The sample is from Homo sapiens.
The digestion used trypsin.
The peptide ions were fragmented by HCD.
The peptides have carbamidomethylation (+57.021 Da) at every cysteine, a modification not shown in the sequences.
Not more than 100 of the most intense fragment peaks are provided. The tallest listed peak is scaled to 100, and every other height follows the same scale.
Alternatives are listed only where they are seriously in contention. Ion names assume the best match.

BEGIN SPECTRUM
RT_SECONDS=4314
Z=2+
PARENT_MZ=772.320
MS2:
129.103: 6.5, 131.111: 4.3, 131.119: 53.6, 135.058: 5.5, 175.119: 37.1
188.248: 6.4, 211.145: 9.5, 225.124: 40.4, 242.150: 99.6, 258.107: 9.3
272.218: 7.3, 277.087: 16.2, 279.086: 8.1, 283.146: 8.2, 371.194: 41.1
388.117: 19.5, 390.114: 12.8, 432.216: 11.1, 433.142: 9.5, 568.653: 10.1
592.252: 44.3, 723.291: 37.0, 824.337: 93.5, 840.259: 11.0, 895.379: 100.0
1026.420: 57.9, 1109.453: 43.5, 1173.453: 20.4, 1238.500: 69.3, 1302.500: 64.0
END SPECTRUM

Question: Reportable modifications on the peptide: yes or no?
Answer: Yes, the peptide carries oxidation on M4.

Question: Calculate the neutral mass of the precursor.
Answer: 1542.625 Da [(m/z − 1.00728) × 2].

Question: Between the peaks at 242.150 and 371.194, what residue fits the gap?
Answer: For a gap of 129.044, the match is glutamate (E), with residue mass 129.043.

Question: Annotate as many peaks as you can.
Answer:
  175.119 y1
  225.124 b2-NH3
  242.150 b2
  258.107 int. QE
  277.087 int. EM[+15.9949]
  279.086 int. M[+15.9949]M
  371.194 b3
  432.216 y3
  592.252 y4
  723.291 y5
  824.337 y6
  895.379 y7
  1026.420 y8
  1109.453 y9-CH4SO
  1173.453 y9
  1238.500 y10-CH4SO
  1302.500 y10

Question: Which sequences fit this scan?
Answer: {"LQEM[+15.9949]MATMCQER": "95%"}

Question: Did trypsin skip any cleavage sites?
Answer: It has none.

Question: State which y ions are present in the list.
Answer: y1, y3, y4, y5, y6, y7, y8, y9 and y10.

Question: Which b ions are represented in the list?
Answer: b2 and b3.